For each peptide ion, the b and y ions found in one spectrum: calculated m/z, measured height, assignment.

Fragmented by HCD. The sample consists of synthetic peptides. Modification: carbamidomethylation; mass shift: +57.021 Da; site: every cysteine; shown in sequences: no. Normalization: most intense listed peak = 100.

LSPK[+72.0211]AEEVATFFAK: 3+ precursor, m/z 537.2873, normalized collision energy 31
picco 147.113: 48 "y1"
picco 183.113: 6 "y3(2+)"
picco 201.123: 95 "b2"
picco 218.150: 44 "y2"
picco 298.176: 49 "b3"
picco 307.171: 10 "y5(2+)"
picco 365.218: 57 "y3"
picco 498.292: 24 "b4"
picco 499.264: 10 "b9(2+)"
picco 512.287: 51 "y4"
picco 521.266: 15 "y9(2+)"
picco 569.329: 30 "b5"
picco 613.334: 58 "y5"
picco 623.322: 14 "b11(2+)"
picco 684.372: 100 "y6"
picco 696.856: 13 "b12(2+)"
picco 698.372: 23 "b6"
picco 732.374: 3 "b13(2+)"
picco 783.440: 30 "y7"
picco 827.415: 37 "b7"
picco 912.483: 5 "y8"
picco 926.483: 10 "b8"
picco 1312.678: 1 "y11"

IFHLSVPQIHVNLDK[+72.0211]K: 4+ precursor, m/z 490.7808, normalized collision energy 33
picco 147.113: 25 "y1"
picco 299.671: 8 "b5(2+)"
picco 345.195: 14 "y5(2+)"
picco 347.229: 92 "y2"
picco 398.219: 90 "b3"
picco 421.907: 44 "y10(3+)"
picco 462.256: 20 "y3"
picco 463.259: 50 "y7(2+)"
picco 511.303: 25 "b4"
picco 519.801: 18 "y8(2+)"
picco 567.321: 11 "y14(3+)"
picco 598.335: 56 "b5"
picco 632.356: 100 "y10(2+)"
picco 689.383: 53 "y5"
picco 788.451: 48 "y6"
picco 925.510: 49 "y7"
picco 1038.594: 21 "y8"

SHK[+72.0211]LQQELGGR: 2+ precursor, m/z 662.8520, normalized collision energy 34
picco 175.119: 10 "y1"
picco 225.098: 100 "b2"
picco 232.140: 3 "y2"
picco 289.162: 10 "y3"
picco 402.246: 13 "y4"
picco 425.214: 54 "b3"
picco 531.289: 8 "y5"
picco 538.298: 9 "b4"
picco 619.336: 18 "y10(2+)"
picco 659.347: 16 "y6"
picco 666.357: 5 "b5"
picco 787.406: 39 "y7"
picco 794.416: 3 "b6"
picco 900.490: 73 "y8"
picco 923.458: 2 "b7"
picco 1036.542: 3 "b8"
picco 1100.606: 92 "y9"

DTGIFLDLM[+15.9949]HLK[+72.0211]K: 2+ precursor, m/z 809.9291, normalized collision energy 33
picco 147.113: 24 "y1"
picco 217.082: 26 "b2"
picco 274.103: 100 "b3"
picco 347.229: 46 "y2"
picco 387.187: 49 "b4"
picco 429.249: 4 "y6(2+)"
picco 460.313: 22 "y3"
picco 486.763: 8 "y7(2+)"
picco 534.256: 23 "b5"
picco 543.305: 8 "y8(2+)"
picco 597.372: 41 "y4"
picco 616.839: 26 "y9(2+)"
picco 647.340: 5 "b6"
picco 673.381: 3 "y10(2+)"
picco 701.892: 6 "y11(2+)"
picco 744.407: 20 "y5"
picco 752.416: 4 "y12(2+)"
picco 857.491: 29 "y6"
picco 972.518: 77 "y7"
picco 1085.602: 61 "y8"
picco 1159.545: 3 "b10"
picco 1232.671: 94 "y9"
picco 1272.629: 3 "b11"
picco 1345.755: 3 "y10"
picco 1402.776: 7 "y11"
picco 1472.745: 4 "b12"

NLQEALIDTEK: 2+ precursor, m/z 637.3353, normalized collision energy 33
picco 147.113: 100 "y1"
picco 228.134: 37 "b2"
picco 356.193: 18 "b3"
picco 377.203: 18 "y3"
picco 492.230: 28 "y4"
picco 605.314: 32 "y5"
picco 718.398: 19 "y6"
picco 789.435: 35 "y7"
picco 918.478: 20 "y8"

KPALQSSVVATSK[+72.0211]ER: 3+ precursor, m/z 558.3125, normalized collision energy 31
picco 175.119: 18 "y1"
picco 205.642: 1 "b4(2+)"
picco 226.155: 3 "b2"
picco 252.642: 1 "y3(2+)"
picco 269.671: 7 "b5(2+)"
picco 296.158: 6 "y4(2+)"
picco 297.192: 3 "b3"
picco 304.162: 20 "y2"
picco 313.187: 1 "b6(2+)"
picco 346.682: 13 "y5(2+)"
picco 356.703: 6 "b7(2+)"
picco 382.201: 2 "y6(2+)"
picco 406.237: 4 "b8(2+)"
picco 431.735: 2 "y7(2+)"
picco 455.771: 5 "b9(2+)"
picco 481.269: 1 "y8(2+)"
picco 491.290: 2 "b10(2+)"
picco 504.278: 24 "y3"
picco 538.335: 8 "b5"
picco 541.814: 2 "b11(2+)"
picco 591.310: 64 "y4"
picco 625.367: 4 "b6"
picco 632.331: 1 "y11(2+)"
picco 685.388: 1 "b13(2+)"
picco 692.357: 94 "y5"
picco 712.399: 34 "b7"
picco 749.909: 1 "b14(2+)"
picco 763.394: 100 "y6"
picco 811.467: 76 "b8"
picco 862.463: 38 "y7"
picco 910.536: 23 "b9"
picco 961.531: 3 "y8"
picco 981.573: 6 "b10"
picco 1048.563: 1 "y9"
picco 1082.620: 1 "b11"
picco 1135.595: 1 "y10"
picco 1169.652: 1 "b12"

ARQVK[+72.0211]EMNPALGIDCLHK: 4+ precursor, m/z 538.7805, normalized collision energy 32
picco 147.113: 100 "y1"
picco 178.606: 8 "b3(2+)"
picco 262.149: 28 "b6(3+)"
picco 284.172: 39 "y2"
picco 319.173: 37 "y8(3+)"
picco 343.843: 2 "b8(3+)"
picco 356.204: 53 "b3"
picco 392.719: 21 "b6(2+)"
picco 413.217: 9 "y11(3+)"
picco 455.272: 64 "b4"
picco 458.239: 15 "b7(2+)"
picco 478.255: 4 "y8(2+)"
picco 513.774: 6 "y9(2+)"
picco 532.612: 9 "b14(3+)"
picco 557.286: 16 "y4"
picco 563.787: 4 "b9(2+)"
picco 655.389: 37 "b5"
picco 669.336: 5 "b17(3+)"
picco 684.359: 4 "b12(2+)"
picco 694.359: 16 "y17(3+)"
picco 784.431: 54 "b6"
picco 785.397: 11 "y6"
picco 798.414: 4 "b14(2+)"
picco 878.429: 12 "b15(2+)"
picco 915.472: 27 "b7"
picco 934.971: 7 "b16(2+)"
picco 955.503: 2 "y8"
picco 962.985: 1 "y16(2+)"
picco 1029.515: 15 "b8"
picco 1041.035: 1 "y17(2+)"
picco 1197.604: 1 "b10"

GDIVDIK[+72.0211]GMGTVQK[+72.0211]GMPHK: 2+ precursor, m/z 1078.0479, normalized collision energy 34
picco 147.113: 9 "y1"
picco 173.056: 4 "b2"
picco 284.172: 27 "y2"
picco 286.140: 73 "b3"
picco 381.224: 100 "y3"
picco 385.208: 25 "b4"
picco 500.235: 39 "b5"
picco 512.265: 9 "y4"
picco 569.286: 34 "y5"
picco 613.319: 12 "b6"
picco 769.403: 33 "y6"
picco 771.892: 7 "y13(2+)"
picco 897.461: 11 "y7"
picco 996.530: 7 "y8"
picco 1097.577: 13 "y9"
picco 1154.599: 49 "y10"
picco 1285.639: 17 "y11"
picco 1342.661: 80 "y12"
picco 1542.777: 33 "y13"
picco 1770.888: 8 "y15"

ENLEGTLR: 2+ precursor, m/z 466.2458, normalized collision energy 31
picco 175.119: 35 "y1"
picco 244.093: 25 "b2"
picco 288.161: 1 "y5(2+)"
picco 288.203: 18 "y2"
picco 344.703: 2 "y6(2+)"
picco 357.177: 9 "b3"
picco 389.251: 9 "y3"
picco 446.272: 100 "y4"
picco 486.219: 1 "b4"
picco 543.241: 1 "b5"
picco 575.315: 66 "y5"
picco 688.399: 39 "y6"
picco 802.442: 6 "y7"